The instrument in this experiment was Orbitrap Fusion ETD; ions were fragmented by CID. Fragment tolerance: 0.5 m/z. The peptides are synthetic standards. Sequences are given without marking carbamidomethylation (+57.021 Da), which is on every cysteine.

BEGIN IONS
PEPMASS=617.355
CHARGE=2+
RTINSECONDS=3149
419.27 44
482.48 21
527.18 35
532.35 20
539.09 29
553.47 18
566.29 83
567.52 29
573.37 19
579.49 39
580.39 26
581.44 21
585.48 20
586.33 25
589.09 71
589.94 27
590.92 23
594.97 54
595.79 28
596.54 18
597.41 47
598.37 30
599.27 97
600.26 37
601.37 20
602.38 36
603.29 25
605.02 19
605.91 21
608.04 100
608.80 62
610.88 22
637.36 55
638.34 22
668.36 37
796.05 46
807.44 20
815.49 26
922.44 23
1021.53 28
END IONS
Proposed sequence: VIVDGIAFPFR
Probability: 0.99
Mods: none
Molecular formula: C60H92N14O14
Calculated monoisotopic mass: 1232.6917 Da
Matched intensity: 34%
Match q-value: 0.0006
Precursor neutral mass: 1232.695 Da
Residues the ladder does not order: V1-I2, G5-I6, P9-R11
Explained peaks: 419.27: y(3), 566.29: y(4), 597.41: b(6), 608.04: precursor-H2O++, 637.36: y(5), 638.34: y(5) isotope, 668.36: b(7), 807.44: y(7), 815.49: b(8), 922.44: y(8), 1021.53: y(9)